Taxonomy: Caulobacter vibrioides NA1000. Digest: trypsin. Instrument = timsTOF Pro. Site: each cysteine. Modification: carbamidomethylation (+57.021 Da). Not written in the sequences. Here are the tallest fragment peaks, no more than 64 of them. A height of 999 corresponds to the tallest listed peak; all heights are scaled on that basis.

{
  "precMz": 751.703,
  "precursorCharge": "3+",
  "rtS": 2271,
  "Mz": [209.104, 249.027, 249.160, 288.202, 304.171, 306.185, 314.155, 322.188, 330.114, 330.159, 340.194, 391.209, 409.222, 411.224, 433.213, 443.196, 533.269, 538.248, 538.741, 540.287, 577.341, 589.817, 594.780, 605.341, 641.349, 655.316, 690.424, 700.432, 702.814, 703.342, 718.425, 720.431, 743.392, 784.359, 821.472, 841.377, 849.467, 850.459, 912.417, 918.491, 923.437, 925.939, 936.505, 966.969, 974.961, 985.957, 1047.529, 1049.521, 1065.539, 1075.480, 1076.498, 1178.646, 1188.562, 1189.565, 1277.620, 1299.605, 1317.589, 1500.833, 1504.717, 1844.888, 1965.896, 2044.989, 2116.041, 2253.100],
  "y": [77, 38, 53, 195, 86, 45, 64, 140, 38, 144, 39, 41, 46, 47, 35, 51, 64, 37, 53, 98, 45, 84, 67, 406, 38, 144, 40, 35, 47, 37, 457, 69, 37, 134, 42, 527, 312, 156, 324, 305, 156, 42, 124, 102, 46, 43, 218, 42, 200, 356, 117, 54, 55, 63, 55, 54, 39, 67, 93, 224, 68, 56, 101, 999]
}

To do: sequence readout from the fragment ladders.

Charge 3+ and m/z 751.703 put the neutral mass of the precursor at 2252.087 Da.

We read the y series from the C-terminus, starting from water plus a proton (19.018):
y2 288.202: +269.184 = perhaps L/I + R (order unknown)
y4 540.287: +252.085 = perhaps D + H (order unknown)
y5 655.316: +115.029 = D
y6 784.359: +129.043 = E
y7 841.377: +57.018 = G
y8 912.417: +71.040 = A
y9 1075.480: +163.063 = Y
y10 1188.562: +113.082 = L/I
y11 1317.589: +129.027 = E
y(n) 2044.989: +727.400 = an unassigned stretch
y(n) 2116.041: +71.052 = A
From the final y ion to the whole peptide (MH+): 137.05 = H

b-ion ladder, read starting at the N-terminus, from a single proton (1.007):
b2 209.104: +208.097 = perhaps A + H (order unknown)
b3 322.188: +113.084 = L/I
b4 409.222: +87.034 = S
b6 605.341: +196.119 = perhaps P + V (order unknown)
b7 718.425: +113.084 = L/I
b8 849.467: +131.042 = M
b9 936.505: +87.038 = S
b10 1065.539: +129.034 = E
b(n) 1965.896: +900.357 = an unassigned stretch
What remains between the final b ion and the whole peptide (MH+, less water)? 269.19 = perhaps L/I + R (order unknown)

These singly charged ions give only part of the sequence: HALS<gap 196.119>LMSELYAGED<gap 252.085><gap 269.184>. Mass does not tell L from I, so L stands for either.

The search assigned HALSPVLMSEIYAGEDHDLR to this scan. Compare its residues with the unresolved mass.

- PV: calculated 196.121, observed 196.119
- HD: calculated 252.086, observed 252.085
- LR: calculated 269.185, observed 269.184
Its calculated mass is 2252.090 Da, and the precursor gives 2252.087.

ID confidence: 99%
Labelled peaks: [(288.20, "y2"), (540.29, "y4"), (655.32, "y5"), (784.36, "y6"), (841.38, "y7"), (912.42, "y8"), (1075.48, "y9"), (538.25, "y9²⁺"), (1188.56, "y10"), (594.78, "y10²⁺"), (1317.59, "y11"), (702.81, "y12²⁺"), (1844.89, "y16"), (2044.99, "y18"), (2116.04, "y19"), (209.10, "b2"), (322.19, "b3"), (409.22, "b4"), (605.34, "b6"), (718.43, "b7"), (849.47, "b8"), (936.51, "b9"), (1065.54, "b10"), (533.27, "b10²⁺"), (589.82, "b11²⁺"), (925.94, "b17²⁺"), (1965.90, "b18"), (1299.61, "y11-H2O"), (1049.52, "y19-H2O²⁺"), (304.17, "b3-H2O"), (391.21, "b4-H2O"), (918.49, "b9-H2O"), (1047.53, "b10-H2O"), (821.47, "a8"), (2253.10, "parent"), (1189.57, "y10 13C")]